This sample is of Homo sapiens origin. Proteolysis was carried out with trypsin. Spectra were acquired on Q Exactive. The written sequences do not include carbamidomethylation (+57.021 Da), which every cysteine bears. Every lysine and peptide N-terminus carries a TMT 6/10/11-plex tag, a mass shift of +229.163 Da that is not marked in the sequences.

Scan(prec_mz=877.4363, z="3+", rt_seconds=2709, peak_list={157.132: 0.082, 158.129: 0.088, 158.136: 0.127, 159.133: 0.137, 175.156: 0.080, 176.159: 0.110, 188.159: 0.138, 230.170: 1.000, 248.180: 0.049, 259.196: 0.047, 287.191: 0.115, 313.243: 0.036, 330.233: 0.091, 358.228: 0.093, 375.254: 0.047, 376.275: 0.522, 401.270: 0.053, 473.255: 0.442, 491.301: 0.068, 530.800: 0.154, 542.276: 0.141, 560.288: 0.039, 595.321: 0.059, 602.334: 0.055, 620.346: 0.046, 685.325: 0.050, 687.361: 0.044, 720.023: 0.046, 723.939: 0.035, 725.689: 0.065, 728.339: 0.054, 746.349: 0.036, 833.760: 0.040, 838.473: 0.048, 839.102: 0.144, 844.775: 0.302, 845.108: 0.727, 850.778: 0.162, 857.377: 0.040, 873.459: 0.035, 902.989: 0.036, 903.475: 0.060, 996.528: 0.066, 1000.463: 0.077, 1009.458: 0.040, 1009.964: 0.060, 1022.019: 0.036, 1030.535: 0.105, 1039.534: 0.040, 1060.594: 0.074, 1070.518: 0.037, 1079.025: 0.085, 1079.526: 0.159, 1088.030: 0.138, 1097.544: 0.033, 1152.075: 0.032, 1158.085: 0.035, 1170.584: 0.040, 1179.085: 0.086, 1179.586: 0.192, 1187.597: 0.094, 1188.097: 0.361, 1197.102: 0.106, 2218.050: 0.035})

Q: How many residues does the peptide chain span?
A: Peptide length = 17 residues.

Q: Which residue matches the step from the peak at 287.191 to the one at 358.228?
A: The interval measures 71.037 and matches alanine (A), residue mass 71.037.

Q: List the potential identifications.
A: {"GADS[Phospho]GEEKEEGINREDK": "99%"}

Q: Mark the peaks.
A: intact tag at 230.170, prec-H3PO4 3+ isotope at 845.108, y1 at 376.275, b3 at 473.255, prec-H3PO4 3+ at 844.775, y14 2+ at 1079.526, y7 2+ at 530.800, b4-H3PO4 at 542.276, b1 at 287.191, y14-H3PO4 2+ at 1030.535, b2 at 358.228, a2 at 330.233, b16-H3PO4 2+ at 1079.025, y7 at 1060.594, y2 at 491.301, y8 2+ at 595.321, y3-H2O at 602.334, b6-H3PO4 at 728.339, y10 2+ at 838.473, a1 at 259.196, y14 3+ at 720.023, y3 at 620.346, b7-H3PO4 at 857.377, y11 2+ at 902.989, y5-NH3 at 873.459